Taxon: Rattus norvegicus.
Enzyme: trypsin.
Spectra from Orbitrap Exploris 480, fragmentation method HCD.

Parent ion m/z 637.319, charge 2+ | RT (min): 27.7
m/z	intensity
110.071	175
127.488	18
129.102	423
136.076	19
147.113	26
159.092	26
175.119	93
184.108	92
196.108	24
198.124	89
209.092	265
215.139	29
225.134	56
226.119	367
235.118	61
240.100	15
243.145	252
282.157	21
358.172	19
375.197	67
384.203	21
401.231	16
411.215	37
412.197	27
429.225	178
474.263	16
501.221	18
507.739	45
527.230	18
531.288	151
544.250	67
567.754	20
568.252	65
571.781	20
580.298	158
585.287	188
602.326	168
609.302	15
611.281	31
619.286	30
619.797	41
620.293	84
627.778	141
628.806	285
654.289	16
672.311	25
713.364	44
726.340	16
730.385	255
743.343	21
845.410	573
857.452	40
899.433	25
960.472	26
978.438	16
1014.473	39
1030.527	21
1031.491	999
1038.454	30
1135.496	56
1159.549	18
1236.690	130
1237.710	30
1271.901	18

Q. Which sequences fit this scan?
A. NKWDQAGVAER, 0.99

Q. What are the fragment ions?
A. imm W at 159.092 | y1 at 175.119 | b2-18 at 225.134 | b2-17 at 226.119 | b2 at 243.145 | y3-17 at 358.172 | y3 at 375.197 | a3 at 401.231 | b3-18 at 411.215 | b3-17 at 412.197 | b3 at 429.225 | y4 at 474.263 | y9-17^2 at 507.739 | b4-17 at 527.230 | y5 at 531.288 | b4 at 544.250 | y10-17^2 at 571.781 | y10^2 at 580.298 | y6 at 602.326 | parent-17^2 at 628.806 | b5 at 672.311 | y7-17 at 713.364 | y7 at 730.385 | b6 at 743.343 | y8 at 845.410 | b8 at 899.433 | y9-17 at 1014.473 | y9 at 1031.491